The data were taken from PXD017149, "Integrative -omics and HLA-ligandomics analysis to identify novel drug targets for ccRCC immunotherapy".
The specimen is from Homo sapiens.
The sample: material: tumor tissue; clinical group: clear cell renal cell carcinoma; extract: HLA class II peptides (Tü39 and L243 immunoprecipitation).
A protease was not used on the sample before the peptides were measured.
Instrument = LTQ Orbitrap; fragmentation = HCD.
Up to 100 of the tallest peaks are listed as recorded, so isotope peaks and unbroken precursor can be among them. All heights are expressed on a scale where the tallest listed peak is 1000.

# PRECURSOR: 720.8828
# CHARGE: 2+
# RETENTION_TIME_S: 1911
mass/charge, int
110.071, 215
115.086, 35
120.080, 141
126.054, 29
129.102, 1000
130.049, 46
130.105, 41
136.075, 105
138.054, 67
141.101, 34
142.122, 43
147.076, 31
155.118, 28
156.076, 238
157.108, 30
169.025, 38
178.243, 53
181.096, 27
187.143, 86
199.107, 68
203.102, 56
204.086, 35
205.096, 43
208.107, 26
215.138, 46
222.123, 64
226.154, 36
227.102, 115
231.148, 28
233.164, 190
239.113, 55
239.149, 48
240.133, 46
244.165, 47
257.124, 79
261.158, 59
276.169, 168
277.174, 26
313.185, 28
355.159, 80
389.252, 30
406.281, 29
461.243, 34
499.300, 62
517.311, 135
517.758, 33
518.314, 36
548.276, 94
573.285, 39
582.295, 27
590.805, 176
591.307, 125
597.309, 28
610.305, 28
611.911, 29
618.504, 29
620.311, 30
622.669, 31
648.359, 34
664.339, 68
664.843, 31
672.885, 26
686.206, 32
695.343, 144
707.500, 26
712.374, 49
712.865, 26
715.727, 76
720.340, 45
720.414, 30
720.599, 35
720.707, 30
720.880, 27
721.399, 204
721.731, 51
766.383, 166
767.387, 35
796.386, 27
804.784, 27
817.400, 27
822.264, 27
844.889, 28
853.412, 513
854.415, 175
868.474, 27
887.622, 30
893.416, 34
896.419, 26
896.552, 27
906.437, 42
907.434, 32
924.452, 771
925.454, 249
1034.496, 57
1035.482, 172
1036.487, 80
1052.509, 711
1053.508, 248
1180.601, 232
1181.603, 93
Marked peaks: 147.076 y1, 461.243 y4, 548.276 y5, 695.343 y6, 766.383 y7, 853.412 y8, 924.452 y9, 1052.509 y10, 1180.601 y11, 590.805 y11++, 664.339 y12++, 261.158 b2, 389.252 b3, 517.311 b4, 130.049 y1-NH3, 906.437 y9-H2O, 1034.496 y10-H2O, 1035.482 y10-NH3, 582.295 y11-NH3++, 499.300 b4-H2O, 233.164 a2, 720.880 precursor++, 276.169 internal FK, 120.080 F immonium, 277.174 internal FK isotope, 518.314 b4 isotope, 591.307 y11++ isotope, 664.843 y12++ isotope, 767.387 y7 isotope, 854.415 y8 isotope, 907.434 y9-H2O isotope, 925.454 y9 isotope, 1036.487 y10-NH3 isotope, 1053.508 y10 isotope, 1181.603 y11 isotope
Candidate: IFKQASAFSRASQ (confidence 99%)
Modified residues: none
Formula: C64H101N19O19
Theoretical neutral mass: 1439.7521 Da
Mass error: -0.7 ppm
Backbone bonds with an ion: 10 of 12
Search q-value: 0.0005
Source protein: Transforming growth factor-beta-induced protein ig-h3 (TGFBI, Q15582)
Location: 653-665
Species: Homo sapiens
Measured neutral mass: 1439.751 Da
Order not fixed by the main ion series: R10-S12